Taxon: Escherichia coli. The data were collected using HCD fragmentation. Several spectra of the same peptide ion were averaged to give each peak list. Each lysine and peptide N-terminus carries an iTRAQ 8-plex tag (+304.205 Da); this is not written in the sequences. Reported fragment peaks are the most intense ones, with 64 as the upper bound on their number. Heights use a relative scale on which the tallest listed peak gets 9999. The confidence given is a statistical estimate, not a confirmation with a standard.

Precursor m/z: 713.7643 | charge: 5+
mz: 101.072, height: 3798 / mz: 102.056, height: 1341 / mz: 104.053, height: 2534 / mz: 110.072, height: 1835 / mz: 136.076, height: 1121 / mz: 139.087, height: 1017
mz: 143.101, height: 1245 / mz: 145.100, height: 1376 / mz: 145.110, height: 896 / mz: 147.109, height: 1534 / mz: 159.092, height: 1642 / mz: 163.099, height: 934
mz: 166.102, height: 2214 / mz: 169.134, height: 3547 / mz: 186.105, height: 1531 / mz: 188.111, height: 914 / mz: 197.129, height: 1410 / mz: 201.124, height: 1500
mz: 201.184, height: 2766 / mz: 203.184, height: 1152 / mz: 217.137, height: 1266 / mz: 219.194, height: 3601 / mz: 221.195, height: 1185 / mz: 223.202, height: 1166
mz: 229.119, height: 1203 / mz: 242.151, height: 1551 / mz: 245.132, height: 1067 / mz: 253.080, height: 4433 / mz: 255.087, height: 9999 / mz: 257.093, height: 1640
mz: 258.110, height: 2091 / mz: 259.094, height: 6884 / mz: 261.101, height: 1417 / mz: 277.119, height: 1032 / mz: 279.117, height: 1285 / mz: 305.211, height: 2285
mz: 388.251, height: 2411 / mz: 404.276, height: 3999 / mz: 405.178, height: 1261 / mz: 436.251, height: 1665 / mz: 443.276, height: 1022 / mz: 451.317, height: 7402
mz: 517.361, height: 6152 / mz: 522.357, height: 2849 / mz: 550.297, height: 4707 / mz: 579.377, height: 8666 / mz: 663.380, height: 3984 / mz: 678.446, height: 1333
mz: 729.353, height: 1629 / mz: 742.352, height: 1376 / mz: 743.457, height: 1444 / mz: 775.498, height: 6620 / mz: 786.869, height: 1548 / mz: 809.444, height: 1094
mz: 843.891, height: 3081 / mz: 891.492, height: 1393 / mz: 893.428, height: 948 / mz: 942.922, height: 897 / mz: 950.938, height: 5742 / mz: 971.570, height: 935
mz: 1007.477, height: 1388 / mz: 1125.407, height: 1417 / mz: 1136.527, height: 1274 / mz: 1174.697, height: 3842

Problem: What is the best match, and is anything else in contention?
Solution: MNIIN[Deamidated]GGEHADN[Deamidated]NVDIQEFMIQPVGAK (0.85); MNIIN[Deamidated]GGEHADNN[Deamidated]VDIQEFMIQPVGAK (0.10)

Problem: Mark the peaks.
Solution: 101.07 (Imm-Q); 102.06 (Imm-E); 104.05 (Imm-M); 110.07 (Imm-H); 305.21 (whole tag); 388.25 (y5^2); 405.18 (int. QEF); 436.25 (b1); 451.32 (y1); 522.36 (y2); 550.30 (b2); 579.38 (y3); 663.38 (b3); 678.45 (y4); 729.35 (b11^2); 775.50 (y5); 786.87 (b12^2); 843.89 (b13^2); 891.49 (b5); 893.43 (b14^2); 950.94 (b15^2); 1007.48 (b16^2)

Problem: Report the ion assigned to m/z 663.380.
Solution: For m/z 663.380, the assignment is b3: the first 3 residues (MNI), charge 1+.